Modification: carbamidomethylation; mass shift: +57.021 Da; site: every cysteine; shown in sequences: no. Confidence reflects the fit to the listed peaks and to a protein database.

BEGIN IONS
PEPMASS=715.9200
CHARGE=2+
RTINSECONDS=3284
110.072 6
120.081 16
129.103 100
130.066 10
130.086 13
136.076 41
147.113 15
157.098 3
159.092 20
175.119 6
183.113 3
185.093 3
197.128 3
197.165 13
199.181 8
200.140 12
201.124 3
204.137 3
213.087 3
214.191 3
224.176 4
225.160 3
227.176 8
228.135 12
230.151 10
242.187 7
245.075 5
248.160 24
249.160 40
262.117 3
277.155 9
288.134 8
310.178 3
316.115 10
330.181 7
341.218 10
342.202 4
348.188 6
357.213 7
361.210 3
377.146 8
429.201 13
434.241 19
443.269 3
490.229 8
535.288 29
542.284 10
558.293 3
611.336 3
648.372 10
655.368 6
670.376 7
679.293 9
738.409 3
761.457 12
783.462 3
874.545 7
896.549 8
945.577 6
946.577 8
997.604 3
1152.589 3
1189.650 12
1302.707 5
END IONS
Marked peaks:
| m/z | ion |
|---|---|
| 129.10 | y1-H2O |
| 130.09 | y1-NH3 |
| 147.11 | y1 |
| 159.09 | imm(W) |
| 214.19 | a2 |
| 224.18 | b2-H2O |
| 225.16 | b2-NH3 |
| 230.15 | y2-H2O |
| 242.19 | b2 |
| 248.16 | y2 |
| 316.12 | int(DEA) |
| 357.21 | b3 |
| 429.20 | int(IDEA) |
| 434.24 | y3 |
| 535.29 | y4 |
| 648.37 | y5 |
| 670.38 | b6 |
| 761.46 | y6 |
| 783.46 | b7 |
| 874.55 | y7 |
| 896.55 | b8 |
| 945.58 | y8 |
| 997.60 | b9 |
| 1189.65 | y10 |
Matches:
- KIDEAILITWTK	99%
Elemental formula: C67H111N15O19
Calculated mass: 1429.8181 Da
Share of listed intensity explained: 52%
Observed mass: 1429.825 Da

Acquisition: Origin (species): Homo sapiens. The fragments were produced by HCD.